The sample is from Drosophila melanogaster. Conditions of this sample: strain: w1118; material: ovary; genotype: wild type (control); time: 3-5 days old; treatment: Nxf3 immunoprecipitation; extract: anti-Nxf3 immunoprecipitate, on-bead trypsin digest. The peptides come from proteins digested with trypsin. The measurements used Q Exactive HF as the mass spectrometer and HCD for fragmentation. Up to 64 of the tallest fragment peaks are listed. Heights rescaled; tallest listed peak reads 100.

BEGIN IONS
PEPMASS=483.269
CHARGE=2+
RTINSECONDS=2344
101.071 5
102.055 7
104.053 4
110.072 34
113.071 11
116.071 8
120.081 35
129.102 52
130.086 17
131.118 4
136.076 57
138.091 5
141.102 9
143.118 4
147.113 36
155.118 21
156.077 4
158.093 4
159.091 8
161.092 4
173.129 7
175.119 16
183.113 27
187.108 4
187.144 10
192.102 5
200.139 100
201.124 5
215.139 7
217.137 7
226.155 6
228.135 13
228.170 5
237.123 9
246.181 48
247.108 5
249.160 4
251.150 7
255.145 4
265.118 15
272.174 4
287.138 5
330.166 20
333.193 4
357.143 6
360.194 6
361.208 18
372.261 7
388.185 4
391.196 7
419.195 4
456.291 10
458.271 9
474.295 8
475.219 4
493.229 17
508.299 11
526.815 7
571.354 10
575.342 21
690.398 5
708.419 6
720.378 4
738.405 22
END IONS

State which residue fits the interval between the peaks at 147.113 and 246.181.
Taking the difference yields 99.068, in agreement with valine (V), residue mass 99.068.

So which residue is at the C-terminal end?
Lysine, K.

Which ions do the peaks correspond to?
147.11,y1 +K
246.18,y2 +V
361.21,y3 +D
474.30,y4 +I
575.34,y5 +T
738.41,y6 +Y
228.14,b2 +NL
391.20,b3 +Y
129.10,y1-18
130.09,y1-17
228.17,y2-18
475.22,b4-17
200.14,a2
187.14,internal TI-28
215.14,internal TI
237.12,internal YT-28
247.11,internal YT-18
265.12,internal YT
330.17,internal TID
493.23,internal YTID
136.08,Imm-Y

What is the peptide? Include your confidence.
{"NLYTIDVK": "firm, 99%"}

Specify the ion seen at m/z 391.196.
That's b3 at m/z 391.196, in other words the first 3 residues (NLY), charge 1+.